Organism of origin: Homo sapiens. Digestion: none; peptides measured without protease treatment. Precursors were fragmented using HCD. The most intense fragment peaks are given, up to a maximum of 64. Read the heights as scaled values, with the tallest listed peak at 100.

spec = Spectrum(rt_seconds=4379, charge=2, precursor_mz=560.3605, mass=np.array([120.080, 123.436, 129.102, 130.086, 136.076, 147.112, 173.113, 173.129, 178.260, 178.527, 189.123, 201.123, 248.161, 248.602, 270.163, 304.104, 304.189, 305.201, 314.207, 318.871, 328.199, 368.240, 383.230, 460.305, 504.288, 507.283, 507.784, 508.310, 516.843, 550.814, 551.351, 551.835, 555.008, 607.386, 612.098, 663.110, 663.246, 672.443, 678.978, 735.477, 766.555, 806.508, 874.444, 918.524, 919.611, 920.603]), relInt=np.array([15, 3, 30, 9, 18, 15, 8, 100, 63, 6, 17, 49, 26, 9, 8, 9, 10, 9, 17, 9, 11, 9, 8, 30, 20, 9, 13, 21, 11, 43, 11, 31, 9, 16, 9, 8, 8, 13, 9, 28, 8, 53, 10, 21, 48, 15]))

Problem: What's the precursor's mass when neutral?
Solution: The calculation (m/z − 1.00728) × 2 returns 1118.706 Da.

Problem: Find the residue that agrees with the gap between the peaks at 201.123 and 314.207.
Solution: Spacing 113.084 -> leucine or isoleucine (L/I), residue mass 113.084.

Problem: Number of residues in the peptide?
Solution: 10 residues long.

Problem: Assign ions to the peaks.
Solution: imm F 120.08, y1-H2O 129.10, y1-NH3 130.09, y1 147.11, a2 173.13, b2 201.12, y2 248.16, y5^2+ 304.19, b3 314.21, y6^2+ 368.24, y8^2+ 460.31, y4 508.31, y9^2+ 516.84, precursor-H2O^2+ 551.35, y5 607.39, y6 735.48, y7 806.51, y8 919.61

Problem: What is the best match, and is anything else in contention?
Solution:
1. SLLAKVFITK (very high)

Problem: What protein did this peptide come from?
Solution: Non-homologous end-joining factor 1 (NHEJ1, Q9H9Q4), residues 22 to 31.

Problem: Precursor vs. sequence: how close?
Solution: The deviation from the calculated m/z of 560.3604 is +0.1 ppm.

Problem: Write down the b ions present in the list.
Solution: b2 and b3.